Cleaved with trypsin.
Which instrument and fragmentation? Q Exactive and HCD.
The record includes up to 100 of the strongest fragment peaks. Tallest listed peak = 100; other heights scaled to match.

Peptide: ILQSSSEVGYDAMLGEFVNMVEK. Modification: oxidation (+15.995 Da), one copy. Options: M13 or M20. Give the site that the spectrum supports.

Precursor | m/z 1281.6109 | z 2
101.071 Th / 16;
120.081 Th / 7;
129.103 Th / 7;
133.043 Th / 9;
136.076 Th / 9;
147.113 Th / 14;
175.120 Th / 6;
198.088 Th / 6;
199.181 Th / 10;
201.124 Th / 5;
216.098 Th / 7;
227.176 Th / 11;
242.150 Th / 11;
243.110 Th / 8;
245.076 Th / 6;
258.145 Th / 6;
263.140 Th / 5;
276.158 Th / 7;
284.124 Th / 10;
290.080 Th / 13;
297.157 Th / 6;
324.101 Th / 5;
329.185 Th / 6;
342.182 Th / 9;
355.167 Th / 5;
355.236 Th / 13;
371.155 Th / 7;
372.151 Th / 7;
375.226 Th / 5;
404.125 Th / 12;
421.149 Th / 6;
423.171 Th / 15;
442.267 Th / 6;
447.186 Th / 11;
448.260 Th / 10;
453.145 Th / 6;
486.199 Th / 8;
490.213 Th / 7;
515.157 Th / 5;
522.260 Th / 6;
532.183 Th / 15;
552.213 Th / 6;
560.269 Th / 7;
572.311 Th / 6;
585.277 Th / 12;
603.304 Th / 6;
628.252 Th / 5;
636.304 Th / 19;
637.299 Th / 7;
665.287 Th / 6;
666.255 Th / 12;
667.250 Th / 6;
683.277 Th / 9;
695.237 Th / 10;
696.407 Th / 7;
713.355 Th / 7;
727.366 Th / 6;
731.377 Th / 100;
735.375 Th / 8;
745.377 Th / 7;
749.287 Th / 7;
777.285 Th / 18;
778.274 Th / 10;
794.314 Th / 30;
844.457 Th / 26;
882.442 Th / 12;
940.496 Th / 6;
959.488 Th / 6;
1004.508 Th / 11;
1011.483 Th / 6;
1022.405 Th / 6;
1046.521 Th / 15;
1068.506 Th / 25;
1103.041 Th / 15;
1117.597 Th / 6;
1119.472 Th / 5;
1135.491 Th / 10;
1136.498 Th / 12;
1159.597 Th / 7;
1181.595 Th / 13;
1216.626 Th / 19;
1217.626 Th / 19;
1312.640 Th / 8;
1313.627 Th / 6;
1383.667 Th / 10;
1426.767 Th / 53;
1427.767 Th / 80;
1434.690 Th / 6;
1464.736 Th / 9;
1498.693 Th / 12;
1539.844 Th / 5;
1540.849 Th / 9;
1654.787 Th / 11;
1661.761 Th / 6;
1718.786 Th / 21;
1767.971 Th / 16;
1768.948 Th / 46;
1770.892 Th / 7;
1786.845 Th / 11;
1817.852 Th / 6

Putting the modification on M20 matches y_5 at 636.304, y_9 at 1068.506 and y_10 at 1181.595; putting it on M13 does not. The modified residue is M20: ILQSSSEVGYDAMLGEFVNM(+15.99)VEK.

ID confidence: 0.99
Annotation: 1068.506 [y_9] | 1718.786 [y_15] | 636.304 [y_5] | 101.071 [imm. Q] | 1046.521 [b_10-H2O] | 147.113 [y_1] | 355.236 [b_3] | 1181.595 [y_10] | 882.442 [y_7] | 1498.693 [y_13] | 1654.787 [y_15-CH4SO] | 1004.508 [y_9-CH4SO] | 227.176 [b_2] | 199.181 [a_2] | 1383.667 [y_12] | 136.076 [imm. Y] | 735.375 [y_6] | 1312.640 [y_11] | 120.081 [imm. F] | 745.377 [b_7] | 276.158 [y_2] | 129.103 [y_1-H2O] | 258.145 [y_2-H2O] | 522.260 [y_4] | 1661.761 [y_14] | 442.267 [b_4] | 1011.483 [y_8] | 1117.597 [y_10-CH4SO] | 1434.690 [y_13-CH4SO] | 1817.852 [y_16] | 727.366 [b_7-H2O] | 329.185 [internal LQS] | 375.226 [y_3]